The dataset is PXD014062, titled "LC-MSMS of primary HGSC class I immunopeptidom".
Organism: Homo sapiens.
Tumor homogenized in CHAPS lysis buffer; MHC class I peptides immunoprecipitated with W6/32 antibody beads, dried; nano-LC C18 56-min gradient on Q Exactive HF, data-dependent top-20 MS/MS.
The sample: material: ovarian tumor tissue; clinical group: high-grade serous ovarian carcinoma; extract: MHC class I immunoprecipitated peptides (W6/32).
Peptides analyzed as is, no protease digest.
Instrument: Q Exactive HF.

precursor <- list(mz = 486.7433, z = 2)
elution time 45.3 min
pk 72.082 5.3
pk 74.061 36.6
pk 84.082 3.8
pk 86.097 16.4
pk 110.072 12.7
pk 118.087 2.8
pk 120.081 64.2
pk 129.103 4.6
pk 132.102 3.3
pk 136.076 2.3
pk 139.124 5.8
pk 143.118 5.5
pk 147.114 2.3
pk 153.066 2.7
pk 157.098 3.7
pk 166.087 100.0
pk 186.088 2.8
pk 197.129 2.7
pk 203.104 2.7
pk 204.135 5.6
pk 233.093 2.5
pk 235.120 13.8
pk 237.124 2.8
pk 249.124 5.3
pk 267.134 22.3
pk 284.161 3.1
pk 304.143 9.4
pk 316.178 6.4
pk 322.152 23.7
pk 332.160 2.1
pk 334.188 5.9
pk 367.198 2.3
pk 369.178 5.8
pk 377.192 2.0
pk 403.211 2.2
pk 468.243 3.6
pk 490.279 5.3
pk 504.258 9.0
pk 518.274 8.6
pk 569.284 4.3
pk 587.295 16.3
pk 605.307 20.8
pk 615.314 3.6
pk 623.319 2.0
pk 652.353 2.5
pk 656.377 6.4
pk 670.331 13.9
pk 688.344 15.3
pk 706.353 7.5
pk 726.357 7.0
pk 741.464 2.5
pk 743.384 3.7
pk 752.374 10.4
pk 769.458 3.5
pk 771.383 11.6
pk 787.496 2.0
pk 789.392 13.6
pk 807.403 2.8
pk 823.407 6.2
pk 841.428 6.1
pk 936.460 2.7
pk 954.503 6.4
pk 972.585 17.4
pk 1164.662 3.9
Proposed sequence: SPHPVSTTF (0.99)
Mods: none | Formula: C44H65N11O14 | Cleavages seen: 5 of 8 | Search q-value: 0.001 | Measured neutral mass: 971.472 Da | Residues whose order the peaks leave open: S1-H3, P4-V5
Matched peaks: 72.082: immonium V, 74.061: immonium T, 110.072: immonium H, 120.081: immonium F, 157.098: a(2), 166.087: y(1), 197.129: int. PV, 203.104: int. TT, 235.120: int. PH, 249.124: y(2)-H2O, 267.134: y(2), 284.161: int. PVS, 304.143: b(3)-H2O, 322.152: b(3), 334.188: int. HPV, 490.279: a(5), 518.274: b(5), 587.295: b(6)-H2O, 605.307: b(6), 688.344: b(7)-H2O, 706.353: b(7), 789.392: b(8)-H2O, 807.403: b(8)